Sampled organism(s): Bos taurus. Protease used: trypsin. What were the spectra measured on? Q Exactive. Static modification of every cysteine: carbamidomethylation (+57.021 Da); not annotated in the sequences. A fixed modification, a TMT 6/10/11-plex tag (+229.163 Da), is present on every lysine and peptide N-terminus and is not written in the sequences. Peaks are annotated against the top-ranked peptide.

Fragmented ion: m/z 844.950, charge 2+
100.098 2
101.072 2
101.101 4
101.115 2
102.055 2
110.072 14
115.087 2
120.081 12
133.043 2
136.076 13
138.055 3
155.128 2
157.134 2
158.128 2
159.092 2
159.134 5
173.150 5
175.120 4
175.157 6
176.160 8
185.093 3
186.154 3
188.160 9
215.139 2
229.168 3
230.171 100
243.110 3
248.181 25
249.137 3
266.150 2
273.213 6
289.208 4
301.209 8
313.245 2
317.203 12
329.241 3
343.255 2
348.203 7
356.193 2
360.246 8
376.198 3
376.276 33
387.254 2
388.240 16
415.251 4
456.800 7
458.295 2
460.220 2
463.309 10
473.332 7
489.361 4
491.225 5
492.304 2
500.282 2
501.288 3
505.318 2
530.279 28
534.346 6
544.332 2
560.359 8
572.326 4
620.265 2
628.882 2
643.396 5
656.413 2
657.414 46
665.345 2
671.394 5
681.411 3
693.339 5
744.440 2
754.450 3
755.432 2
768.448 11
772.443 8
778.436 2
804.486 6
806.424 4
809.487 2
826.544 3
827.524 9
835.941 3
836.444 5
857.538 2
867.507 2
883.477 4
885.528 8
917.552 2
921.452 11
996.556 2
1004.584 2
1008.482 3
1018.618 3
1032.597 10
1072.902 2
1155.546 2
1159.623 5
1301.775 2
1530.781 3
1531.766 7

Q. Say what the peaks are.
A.
ion	m/z
y1	376.276
y2	463.309
y3	534.346
y4	681.411
y5	768.448
y6	883.477
y7	996.556
y8	1159.623
b1	301.209
b2	415.251
b3	530.279
b4	693.339
b5	806.424
b6	921.452
b7	1008.482
b8	1155.546
a1	273.213
a2	387.254
a4	665.345
a5	778.436
prec-H2O++	835.941
prec-NH3++	836.444
F immonium	120.081
Y immonium	136.076
cleaved tag	230.171

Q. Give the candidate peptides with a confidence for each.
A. ANDYLDSFASK
Conf.: 0.99
Lower-ranked matches: none close

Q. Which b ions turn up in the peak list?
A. b1, b2, b3, b4, b5, b6, b7 and b8.

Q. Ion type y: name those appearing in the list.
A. y1, y2, y3, y4, y5, y6, y7 and y8.